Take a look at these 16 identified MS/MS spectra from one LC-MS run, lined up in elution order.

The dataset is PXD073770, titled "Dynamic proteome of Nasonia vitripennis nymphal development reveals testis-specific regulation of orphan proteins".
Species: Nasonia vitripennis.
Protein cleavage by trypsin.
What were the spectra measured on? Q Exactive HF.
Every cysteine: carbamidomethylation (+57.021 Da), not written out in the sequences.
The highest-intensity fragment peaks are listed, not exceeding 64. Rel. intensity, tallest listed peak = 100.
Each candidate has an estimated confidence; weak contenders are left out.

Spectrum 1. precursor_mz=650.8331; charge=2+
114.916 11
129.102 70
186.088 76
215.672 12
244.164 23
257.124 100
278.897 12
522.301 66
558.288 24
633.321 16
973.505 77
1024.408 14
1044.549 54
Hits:
* ANAAGGSSRPSTPK [0.90]
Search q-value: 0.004 | Order taken from the database: A1-N2, G5-T12, P13-K14
Ion assignments: 244.164 y2; 973.505 y10; 1044.549 y11; 558.288 y12²⁺; 186.088 b2; 257.124 b3; 129.102 y1-H2O

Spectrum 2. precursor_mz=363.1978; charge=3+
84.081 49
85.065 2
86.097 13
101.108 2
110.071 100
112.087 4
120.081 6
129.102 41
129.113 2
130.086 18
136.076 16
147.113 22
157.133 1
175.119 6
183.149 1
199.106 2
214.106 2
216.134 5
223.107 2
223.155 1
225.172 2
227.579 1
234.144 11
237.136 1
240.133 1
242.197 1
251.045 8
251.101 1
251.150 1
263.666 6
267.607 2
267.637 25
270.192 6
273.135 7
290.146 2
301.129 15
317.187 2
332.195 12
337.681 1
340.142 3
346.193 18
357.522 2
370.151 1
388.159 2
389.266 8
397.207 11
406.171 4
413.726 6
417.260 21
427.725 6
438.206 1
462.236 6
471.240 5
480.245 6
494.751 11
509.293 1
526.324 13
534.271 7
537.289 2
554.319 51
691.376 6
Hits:
* RIFHHYSK [0.99]
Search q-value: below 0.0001 | Protein: Uncharacterized protein (100118565, A0A7M6UW47) | Order taken from the database: R1-I2
Ion assignments: 147.113 y1; 234.144 y2; 397.207 y3; 199.106 y3²⁺; 534.271 y4; 267.637 y4²⁺; 270.192 b2; 417.260 b3; 554.319 b4; 691.376 b5; 346.193 b5²⁺; 427.725 b6²⁺; 471.240 b7²⁺; 129.102 y1-H2O; 130.086 y1-NH3; 216.134 y2-H2O; 537.289 b4-NH3; 337.681 b5-NH3²⁺; 462.236 b7-H2O²⁺; 129.113 a1; 242.197 a2; 389.266 a3; 526.324 a4; 357.522 parent-NH3³⁺; 223.107 internal YS-CO; 251.101 internal YS; 273.135 internal HY-CO; 301.129 internal HY; 370.151 internal HYS-H2O; 388.159 internal HYS; 84.081 immonium K-NH3; 86.097 immonium L/I; 101.108 immonium K; 110.071 immonium H; 112.087 immonium R-NH3; 120.081 immonium F; 136.076 immonium Y

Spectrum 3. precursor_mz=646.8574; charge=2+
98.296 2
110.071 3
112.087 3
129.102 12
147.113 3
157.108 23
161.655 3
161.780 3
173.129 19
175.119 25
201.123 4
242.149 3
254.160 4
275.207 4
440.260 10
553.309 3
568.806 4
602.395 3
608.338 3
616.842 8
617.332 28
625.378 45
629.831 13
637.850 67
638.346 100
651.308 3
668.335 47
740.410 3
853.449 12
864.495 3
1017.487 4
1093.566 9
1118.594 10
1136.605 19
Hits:
* RPLGEDGKPPAR [0.99]
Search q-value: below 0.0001 | Order taken from the database: L3-E5, G7-K8, P9-A11
Ion assignments: 175.119 y1; 440.260 y4; 625.378 y6; 740.410 y7; 1136.605 y11; 568.806 y11²⁺; 254.160 b2; 553.309 b5; 668.335 b6; 853.449 b8; 1118.594 b11; 157.108 y1-H2O; 651.308 b6-NH3; 637.850 parent-H2O²⁺; 638.346 parent-NH3²⁺; 112.087 immonium R-NH3

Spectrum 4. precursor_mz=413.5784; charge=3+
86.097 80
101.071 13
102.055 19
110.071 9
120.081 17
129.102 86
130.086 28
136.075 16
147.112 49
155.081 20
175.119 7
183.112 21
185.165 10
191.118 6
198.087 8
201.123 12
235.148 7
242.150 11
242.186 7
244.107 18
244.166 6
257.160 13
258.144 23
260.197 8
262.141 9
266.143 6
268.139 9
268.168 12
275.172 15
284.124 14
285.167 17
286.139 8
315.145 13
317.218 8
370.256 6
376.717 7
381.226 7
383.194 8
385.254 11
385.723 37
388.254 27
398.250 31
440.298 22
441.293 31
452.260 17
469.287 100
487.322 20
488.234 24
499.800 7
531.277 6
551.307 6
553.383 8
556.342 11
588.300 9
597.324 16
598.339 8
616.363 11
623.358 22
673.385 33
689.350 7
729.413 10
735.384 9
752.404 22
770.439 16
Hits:
* QRLAPGEVLQK [0.99]
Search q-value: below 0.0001 | Order taken from the database: Q1-R2
Ion assignments: 147.112 y1; 275.172 y2; 388.254 y3; 487.322 y4; 244.166 y4²⁺; 616.363 y5; 673.385 y6; 770.439 y7; 385.723 y7²⁺; 285.167 b2; 398.250 b3; 469.287 b4; 235.148 b4²⁺; 623.358 b6; 752.404 b7; 129.102 y1-H2O; 130.086 y1-NH3; 257.160 y2-H2O; 258.144 y2-NH3; 376.717 y7-H2O²⁺; 268.139 b2-NH3; 381.226 b3-NH3; 191.118 b3-NH3²⁺; 452.260 b4-NH3; 735.384 b7-NH3; 101.071 a1; 370.256 a3; 441.293 a4; 155.081 internal PG; 242.150 internal LQ; 284.124 internal PGE; 286.139 internal GEV; 383.194 internal PGEV; 86.097 immonium L/I; 102.055 immonium E

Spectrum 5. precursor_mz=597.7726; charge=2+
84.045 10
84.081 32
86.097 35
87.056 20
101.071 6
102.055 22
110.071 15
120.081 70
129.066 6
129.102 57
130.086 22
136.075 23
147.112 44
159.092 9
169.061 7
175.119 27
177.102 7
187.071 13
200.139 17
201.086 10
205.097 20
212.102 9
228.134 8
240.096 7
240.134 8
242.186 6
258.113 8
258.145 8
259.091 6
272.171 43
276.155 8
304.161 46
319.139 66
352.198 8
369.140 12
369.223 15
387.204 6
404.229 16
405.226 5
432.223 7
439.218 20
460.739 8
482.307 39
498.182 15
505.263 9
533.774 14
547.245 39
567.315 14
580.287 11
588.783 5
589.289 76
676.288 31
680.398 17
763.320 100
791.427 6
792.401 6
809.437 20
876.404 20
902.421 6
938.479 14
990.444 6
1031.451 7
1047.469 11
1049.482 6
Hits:
* FGNLSEGADER [0.99]
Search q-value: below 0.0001 | Protein: Microtubule-actin cross-linking factor 1 (A0A7M7Q4I4) | Order taken from the database: G7-D9
Ion assignments: 175.119 y1; 304.161 y2; 547.245 y5; 676.288 y6; 763.320 y7; 876.404 y8; 990.444 y9; 1047.469 y10; 205.097 b2; 319.139 b3; 432.223 b4; 177.102 a2; 404.229 a4; 84.045 immonium E-H2O; 86.097 immonium L/I; 87.056 immonium N; 102.055 immonium E; 120.081 immonium F

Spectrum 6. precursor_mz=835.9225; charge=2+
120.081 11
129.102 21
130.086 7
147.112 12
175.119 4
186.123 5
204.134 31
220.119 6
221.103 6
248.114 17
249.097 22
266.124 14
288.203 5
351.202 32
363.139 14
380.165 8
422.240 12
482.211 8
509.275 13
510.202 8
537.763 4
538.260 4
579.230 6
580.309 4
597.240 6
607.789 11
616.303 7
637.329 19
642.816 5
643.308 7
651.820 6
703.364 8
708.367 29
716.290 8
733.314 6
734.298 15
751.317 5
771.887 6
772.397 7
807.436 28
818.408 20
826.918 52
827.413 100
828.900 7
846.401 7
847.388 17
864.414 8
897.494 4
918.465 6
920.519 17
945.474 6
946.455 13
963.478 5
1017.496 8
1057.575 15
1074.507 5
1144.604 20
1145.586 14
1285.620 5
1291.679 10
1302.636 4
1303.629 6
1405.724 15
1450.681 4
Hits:
* QHNFSHIVAGASAFGK [0.99]
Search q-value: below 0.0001 | Protein: Electron transfer flavoprotein subunit alpha (A0A7M7ISG8) | Order taken from the database: none
Ion assignments: 147.112 y1; 204.134 y2; 351.202 y3; 422.240 y4; 509.275 y5; 580.309 y6; 637.329 y7; 708.367 y8; 807.436 y9; 920.519 y10; 1057.575 y11; 1144.604 y12; 1291.679 y13; 1405.724 y14; 703.364 y14²⁺; 771.887 y15²⁺; 266.124 b2; 380.165 b3; 864.414 b7; 963.478 b8; 129.102 y1-H2O; 130.086 y1-NH3; 186.123 y2-H2O; 248.114 b2-H2O; 249.097 b2-NH3; 363.139 b3-NH3; 597.240 b5-NH3; 733.314 b6-H2O; 734.298 b6-NH3; 846.401 b7-H2O; 847.388 b7-NH3; 945.474 b8-H2O; 946.455 b8-NH3; 1017.496 b9-NH3; 1074.507 b10-NH3; 537.763 b10-NH3²⁺; 616.303 b12-H2O²⁺; 1302.636 b13-H2O; 651.820 b13-H2O²⁺; 1450.681 b14-NH3; 826.918 parent-H2O²⁺; 827.413 parent-NH3²⁺; 120.081 immonium F; 538.260 b10-NH3²⁺ M+1; 1303.629 b13-H2O M+1

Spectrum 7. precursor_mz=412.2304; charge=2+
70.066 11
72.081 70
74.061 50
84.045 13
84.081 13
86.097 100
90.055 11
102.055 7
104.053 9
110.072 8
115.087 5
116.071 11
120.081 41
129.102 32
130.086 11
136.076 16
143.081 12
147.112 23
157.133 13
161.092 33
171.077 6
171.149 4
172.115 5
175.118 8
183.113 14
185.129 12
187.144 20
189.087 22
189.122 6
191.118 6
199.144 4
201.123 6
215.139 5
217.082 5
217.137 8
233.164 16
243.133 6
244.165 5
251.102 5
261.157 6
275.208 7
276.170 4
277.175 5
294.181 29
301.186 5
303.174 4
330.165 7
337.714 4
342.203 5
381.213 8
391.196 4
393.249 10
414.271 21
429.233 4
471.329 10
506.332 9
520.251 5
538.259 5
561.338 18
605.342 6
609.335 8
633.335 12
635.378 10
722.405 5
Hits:
* TSELVFK [0.99]
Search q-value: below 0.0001 | Protein: Lipocalin/cytosolic fatty-acid binding domain-containing protein (103316662, A0A7M7QQ99) | Order taken from the database: none
Ion assignments: 147.112 y1; 294.181 y2; 393.249 y3; 506.332 y4; 635.378 y5; 722.405 y6; 189.087 b2; 129.102 y1-H2O; 130.086 y1-NH3; 276.170 y2-H2O; 171.077 b2-H2O; 74.061 a1; 161.092 a2; 215.139 internal EL-CO; 217.082 internal SE; 243.133 internal EL; 330.165 internal SEL; 342.203 internal ELV; 429.233 internal SELV; 72.081 immonium V; 84.045 immonium E-H2O; 84.081 immonium K-NH3; 86.097 immonium L/I; 102.055 immonium E; 120.081 immonium F

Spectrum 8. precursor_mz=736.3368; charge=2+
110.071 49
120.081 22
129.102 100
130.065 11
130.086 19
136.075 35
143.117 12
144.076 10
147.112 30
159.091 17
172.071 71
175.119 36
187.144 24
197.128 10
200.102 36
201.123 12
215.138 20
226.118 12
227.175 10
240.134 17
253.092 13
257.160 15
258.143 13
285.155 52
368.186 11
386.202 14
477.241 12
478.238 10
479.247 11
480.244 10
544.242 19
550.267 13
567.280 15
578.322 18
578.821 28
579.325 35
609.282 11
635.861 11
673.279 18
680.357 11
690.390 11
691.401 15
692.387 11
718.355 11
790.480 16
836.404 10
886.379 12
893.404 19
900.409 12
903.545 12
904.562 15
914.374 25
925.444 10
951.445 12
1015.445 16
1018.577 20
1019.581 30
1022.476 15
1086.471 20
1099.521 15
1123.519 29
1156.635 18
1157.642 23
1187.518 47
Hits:
* NGITADNIESM(ox)YK [0.99]
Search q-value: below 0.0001 | Protein: Large ribosomal subunit protein uL18 (A0A7M7GB40) | Order taken from the database: N1-G2, N7-I8, S10-Y12
Ion assignments: 147.112 y1; 544.242 y4; 673.279 y5; 900.409 y7; 1015.445 y8; 1086.471 y9; 1187.518 y10; 172.071 b2; 285.155 b3; 386.202 b4; 129.102 y1-H2O; 130.086 y1-NH3; 480.244 y4-CH4SO; 609.282 y5-CH4SO; 951.445 y8-CH4SO; 1022.476 y9-CH4SO; 1123.519 y10-CH4SO; 144.076 a2; 257.160 a3; 136.075 immonium Y

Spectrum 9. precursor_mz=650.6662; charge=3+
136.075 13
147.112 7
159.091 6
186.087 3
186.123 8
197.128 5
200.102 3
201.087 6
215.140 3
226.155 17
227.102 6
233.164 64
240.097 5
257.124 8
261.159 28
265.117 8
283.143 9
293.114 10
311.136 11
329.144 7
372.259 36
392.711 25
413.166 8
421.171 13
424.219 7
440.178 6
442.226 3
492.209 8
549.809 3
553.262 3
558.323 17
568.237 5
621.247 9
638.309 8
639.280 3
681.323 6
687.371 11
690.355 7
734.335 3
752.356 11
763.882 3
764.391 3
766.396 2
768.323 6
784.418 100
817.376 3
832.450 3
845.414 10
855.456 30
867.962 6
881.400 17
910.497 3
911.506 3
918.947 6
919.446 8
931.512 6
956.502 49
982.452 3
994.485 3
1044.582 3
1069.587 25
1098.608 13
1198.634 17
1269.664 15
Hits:
* IFYEQAEITAPEGEPKK [0.99]
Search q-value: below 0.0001 | Protein: ATP synthase subunit gamma (100115633, A0A7M6UG97) | Order taken from the database: G13-E14, P15-K16
Ion assignments: 147.112 y1; 372.259 y3; 558.323 y5; 687.371 y6; 784.418 y7; 392.711 y7²⁺; 855.456 y8; 956.502 y9; 1069.587 y10; 1198.634 y11; 1269.664 y12; 763.882 y14²⁺; 845.414 y15²⁺; 918.947 y16²⁺; 261.159 b2; 424.219 b3; 553.262 b4; 681.323 b5; 752.356 b6; 881.400 b7; 994.485 b8; 690.355 y13-H2O²⁺; 233.164 a2; 197.128 internal IT-H2O; 200.102 internal QA; 201.087 internal AE; 215.140 internal IT; 226.155 internal PK; 227.102 internal PE; 265.117 internal YE-CO; 283.143 internal FY-CO; 293.114 internal YE; 311.136 internal FY; 329.144 internal EQA; 413.166 internal PEGE; 421.171 internal YEQ; 440.178 internal FYE; 442.226 internal QAEI; 492.209 internal YEQA; 568.237 internal FYEQ; 638.309 internal PEGEPK; 136.075 immonium Y; 919.446 y16²⁺ M+1

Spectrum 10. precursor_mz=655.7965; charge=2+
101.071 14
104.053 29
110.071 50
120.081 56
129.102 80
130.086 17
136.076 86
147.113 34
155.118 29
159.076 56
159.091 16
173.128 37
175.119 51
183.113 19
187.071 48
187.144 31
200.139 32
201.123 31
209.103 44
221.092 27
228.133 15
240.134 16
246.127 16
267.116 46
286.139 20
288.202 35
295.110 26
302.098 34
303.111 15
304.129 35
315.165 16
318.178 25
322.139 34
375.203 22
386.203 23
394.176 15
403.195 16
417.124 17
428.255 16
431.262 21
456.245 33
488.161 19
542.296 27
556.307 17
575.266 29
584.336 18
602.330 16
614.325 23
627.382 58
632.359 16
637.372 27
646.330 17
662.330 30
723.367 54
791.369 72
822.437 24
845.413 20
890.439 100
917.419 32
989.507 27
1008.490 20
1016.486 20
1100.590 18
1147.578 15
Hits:
* DADDAVYELNGK picked at isotope +1 [0.90]
Order taken from the database: D1-A2, Y7-E8, N10-G11
Ion assignments: 147.113 y1; 318.178 y3; 431.262 y4; 723.367 y6; 822.437 y7; 1008.490 y9; 187.071 b2; 302.098 b3; 417.124 b4; 488.161 b5; 129.102 y1-H2O; 130.086 y1-NH3; 542.296 y5-H2O; 159.076 a2; 286.139 internal DAV; 136.076 immonium Y
Likely co-fragmented peptide: YGTVVECDIVR/2 at m/z 655.82, with 175.119 y1; 221.092 b2; 322.139 b3; 662.330 y5; 791.369 y6; 890.439 y7; 989.507 y8; 1147.578 y10

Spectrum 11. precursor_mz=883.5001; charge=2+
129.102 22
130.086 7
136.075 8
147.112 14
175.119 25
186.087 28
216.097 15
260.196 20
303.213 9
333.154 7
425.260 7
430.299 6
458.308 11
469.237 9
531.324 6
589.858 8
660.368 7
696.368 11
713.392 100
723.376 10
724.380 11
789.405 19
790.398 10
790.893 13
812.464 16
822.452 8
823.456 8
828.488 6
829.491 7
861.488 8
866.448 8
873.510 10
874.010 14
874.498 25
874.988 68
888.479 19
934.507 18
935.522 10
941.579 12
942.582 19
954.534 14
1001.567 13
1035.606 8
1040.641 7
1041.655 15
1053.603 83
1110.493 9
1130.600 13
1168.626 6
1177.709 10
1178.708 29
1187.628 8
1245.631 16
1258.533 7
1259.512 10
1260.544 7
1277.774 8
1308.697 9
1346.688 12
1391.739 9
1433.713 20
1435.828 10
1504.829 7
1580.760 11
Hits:
* RTGAIVDVPVGNELLGR [0.90]
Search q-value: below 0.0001 | Protein: ATP synthase subunit alpha (100118763, A0A7M6UW39) | Order taken from the database: R1-V6, P9-E13, L14-G16
Ion assignments: 175.119 y1; 458.308 y4; 954.534 y9; 1053.603 y10; 1168.626 y11; 713.392 b7; 812.464 b8; 1308.697 b13; 696.368 b7-NH3; 874.498 parent-H2O²⁺; 874.988 parent-NH3²⁺
Likely co-fragmented peptide: NTLGTVHVLVNNAGILK/2 at m/z 882.01, with 147.112 y1; 216.097 b2; 260.196 y2; 430.299 y4; 723.376 b7; 828.488 y8; 935.522 b9; 941.579 y9; 1040.641 y10; 1177.709 y11

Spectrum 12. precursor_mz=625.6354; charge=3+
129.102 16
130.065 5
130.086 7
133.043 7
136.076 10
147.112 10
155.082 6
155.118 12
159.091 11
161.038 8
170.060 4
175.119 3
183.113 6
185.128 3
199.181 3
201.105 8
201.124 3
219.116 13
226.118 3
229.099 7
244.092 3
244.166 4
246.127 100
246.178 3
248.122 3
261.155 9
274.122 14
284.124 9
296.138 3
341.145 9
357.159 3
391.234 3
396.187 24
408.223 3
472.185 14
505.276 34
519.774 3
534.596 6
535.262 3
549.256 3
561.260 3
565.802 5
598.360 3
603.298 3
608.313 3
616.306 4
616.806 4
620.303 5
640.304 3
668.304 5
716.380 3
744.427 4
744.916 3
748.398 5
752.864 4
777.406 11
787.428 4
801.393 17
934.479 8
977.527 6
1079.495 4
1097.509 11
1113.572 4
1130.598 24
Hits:
* CIPGEGMPVWKDPFNK [0.99]
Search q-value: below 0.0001 | Protein: Uncharacterized protein (A0A7M7T8T3) | Order taken from the database: C1-I2, G4-M7, P8-V9
Ion assignments: 147.112 y1; 261.155 y2; 408.223 y3; 505.276 y4; 620.303 y5; 748.398 y6; 934.479 y7; 1130.598 y9; 565.802 y9²⁺; 752.864 y13²⁺; 801.393 y14²⁺; 534.596 y14³⁺; 274.122 b2; 129.102 y1-H2O; 130.086 y1-NH3; 1113.572 y9-NH3; 133.043 a1; 246.127 a2; 155.082 internal PG; 201.105 internal MP-CO; 229.099 internal MP; 244.092 internal GEG; 284.124 internal PGE; 341.145 internal PGEG; 472.185 internal PGEGM; 159.091 immonium W

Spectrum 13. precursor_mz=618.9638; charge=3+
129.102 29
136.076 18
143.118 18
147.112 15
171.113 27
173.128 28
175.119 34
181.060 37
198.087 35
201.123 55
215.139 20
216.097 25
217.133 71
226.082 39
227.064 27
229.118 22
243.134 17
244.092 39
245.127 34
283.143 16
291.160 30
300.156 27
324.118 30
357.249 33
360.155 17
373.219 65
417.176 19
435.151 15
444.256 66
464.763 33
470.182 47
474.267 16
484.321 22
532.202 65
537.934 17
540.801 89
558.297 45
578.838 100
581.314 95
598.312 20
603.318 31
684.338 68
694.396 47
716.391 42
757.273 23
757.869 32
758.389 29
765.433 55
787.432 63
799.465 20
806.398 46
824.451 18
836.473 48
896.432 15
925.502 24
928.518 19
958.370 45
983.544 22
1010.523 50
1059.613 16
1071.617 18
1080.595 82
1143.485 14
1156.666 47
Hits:
* QDPFGDDPFAALHAPTR [0.99]
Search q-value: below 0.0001 | Protein: Epidermal growth factor receptor substrate 15-like 1 (A0A7M7Q5C0) | Order taken from the database: Q1-D2, G5-D6, P15-T16
Ion assignments: 175.119 y1; 373.219 y3; 444.256 y4; 581.314 y5; 291.160 y5²⁺; 694.396 y6; 765.433 y7; 836.473 y8; 983.544 y9; 1080.595 y10; 540.801 y10²⁺; 598.312 y11²⁺; 684.338 y13²⁺; 757.869 y14²⁺; 806.398 y15²⁺; 537.934 y15³⁺; 244.092 b2; 226.082 b2-H2O; 227.064 b2-NH3; 324.118 b3-NH3; 757.273 b7-H2O; 1143.485 b11-H2O; 216.097 a2; 217.133 internal PF-CO; 245.127 internal PF; 360.155 internal DPF; 417.176 internal DPFG; 435.151 internal FGDD; 532.202 internal PFGDD

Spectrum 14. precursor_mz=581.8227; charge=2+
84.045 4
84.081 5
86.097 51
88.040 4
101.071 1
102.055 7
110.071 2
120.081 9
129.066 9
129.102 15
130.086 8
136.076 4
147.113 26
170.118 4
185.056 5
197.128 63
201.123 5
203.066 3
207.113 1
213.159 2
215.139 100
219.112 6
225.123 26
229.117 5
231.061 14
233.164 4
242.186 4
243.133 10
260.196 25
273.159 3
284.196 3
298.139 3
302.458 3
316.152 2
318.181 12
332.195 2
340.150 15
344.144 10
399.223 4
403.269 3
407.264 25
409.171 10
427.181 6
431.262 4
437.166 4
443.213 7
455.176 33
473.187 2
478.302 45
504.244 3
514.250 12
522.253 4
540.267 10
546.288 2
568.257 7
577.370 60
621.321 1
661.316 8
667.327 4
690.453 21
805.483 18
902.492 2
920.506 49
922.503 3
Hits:
* EIDDIVAFLK [0.99]
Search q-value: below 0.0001 | Protein: Triosephosphate isomerase (100114064, A0A7M7IUE0) | Order taken from the database: E1-I2
Ion assignments: 147.113 y1; 260.196 y2; 407.264 y3; 478.302 y4; 577.370 y5; 690.453 y6; 805.483 y7; 920.506 y8; 243.133 b2; 473.187 b4; 129.102 y1-H2O; 130.086 y1-NH3; 242.186 y2-H2O; 902.492 y8-H2O; 225.123 b2-H2O; 340.150 b3-H2O; 455.176 b4-H2O; 568.257 b5-H2O; 667.327 b6-H2O; 102.055 a1; 215.139 a2; 201.123 internal ID-CO; 203.066 internal DD-CO; 213.159 internal IV; 219.112 internal AF; 229.117 internal ID; 231.061 internal DD; 284.196 internal IVA; 318.181 internal VAF; 332.195 internal AFL; 344.144 internal IDD; 399.223 internal DIVA; 431.262 internal IVAF; 443.213 internal DDIV; 84.045 immonium E-H2O; 84.081 immonium K-NH3; 86.097 immonium L/I; 88.040 immonium D; 120.081 immonium F

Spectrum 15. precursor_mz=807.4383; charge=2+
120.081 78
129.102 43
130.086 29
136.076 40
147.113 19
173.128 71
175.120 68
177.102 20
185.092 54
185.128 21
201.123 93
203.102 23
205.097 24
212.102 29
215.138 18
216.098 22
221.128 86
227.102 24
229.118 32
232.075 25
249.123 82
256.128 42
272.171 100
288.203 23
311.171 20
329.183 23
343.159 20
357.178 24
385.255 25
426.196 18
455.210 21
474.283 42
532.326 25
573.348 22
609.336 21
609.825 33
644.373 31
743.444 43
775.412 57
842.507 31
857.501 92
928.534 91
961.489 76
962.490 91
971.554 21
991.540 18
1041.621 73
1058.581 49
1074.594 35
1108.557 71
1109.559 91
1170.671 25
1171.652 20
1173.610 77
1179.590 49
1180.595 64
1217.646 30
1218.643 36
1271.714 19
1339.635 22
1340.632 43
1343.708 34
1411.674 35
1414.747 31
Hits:
* DLNTELAGQVVWIR [0.99]
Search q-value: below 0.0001 | Protein: Aspartate--tRNA ligase, cytoplasmic (100122479, A0A7M7G7E5) | Order taken from the database: D1-L2, G8-V10
Ion assignments: 175.120 y1; 288.203 y2; 474.283 y3; 573.348 y4; 857.501 y7; 928.534 y8; 1041.621 y9; 1170.671 y10; 1271.714 y11; 229.118 b2; 343.159 b3; 426.196 b4-H2O; 201.123 a2; 311.171 internal LNT-H2O; 329.183 internal LNT
Likely co-fragmented peptide: TTACAFWNEFLPR/2 at m/z 806.88, with 203.102 b2; 272.171 y2; 385.255 y3; 532.326 y4; 775.412 y6; 961.489 y7; 1108.557 y8; 1179.590 y9; 1339.635 y10

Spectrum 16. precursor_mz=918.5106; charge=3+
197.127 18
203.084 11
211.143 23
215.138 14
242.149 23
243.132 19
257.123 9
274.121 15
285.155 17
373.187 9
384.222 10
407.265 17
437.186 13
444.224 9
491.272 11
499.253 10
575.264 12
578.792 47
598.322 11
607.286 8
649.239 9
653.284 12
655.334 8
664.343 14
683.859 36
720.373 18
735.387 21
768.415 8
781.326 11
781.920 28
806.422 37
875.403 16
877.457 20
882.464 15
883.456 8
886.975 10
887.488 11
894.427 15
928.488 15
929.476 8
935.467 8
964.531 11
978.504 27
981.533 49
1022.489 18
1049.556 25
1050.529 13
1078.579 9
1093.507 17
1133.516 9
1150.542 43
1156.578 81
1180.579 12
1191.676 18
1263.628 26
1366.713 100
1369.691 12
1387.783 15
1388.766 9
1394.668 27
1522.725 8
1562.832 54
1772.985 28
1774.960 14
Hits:
* IEAGQVGINVPIPVPLPMFSFTGNKK [0.90]
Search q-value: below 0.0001 | Order taken from the database: I1-E2, A3-Q5, P13-V14, P15-L16, P17-M18, F19-K26
Ion assignments: 928.488 y8; 1156.578 y10; 578.792 y10²⁺; 1366.713 y12; 683.859 y12²⁺; 1562.832 y14; 781.920 y14²⁺; 1772.985 y16; 886.975 y16²⁺; 243.132 b2; 499.253 b5; 598.322 b6; 655.334 b7; 768.415 b8; 882.464 b9; 981.533 b10; 1078.579 b11; 1191.676 b12; 1387.783 b14; 215.138 a2; 197.127 internal VP; 211.143 internal PI; 257.123 internal AGQ; 285.155 internal GQV; 384.222 internal VGIN; 407.265 internal VPIP
Likely co-fragmented peptide: AMLQMIQQLQSDFER/2 at m/z 919.45, with 203.084 b2; 444.224 b4; 575.264 b5; 653.284 y5; 894.427 y7; 1022.489 y8; 1150.542 y9; 1263.628 y10; 1394.668 y11; 1522.725 y12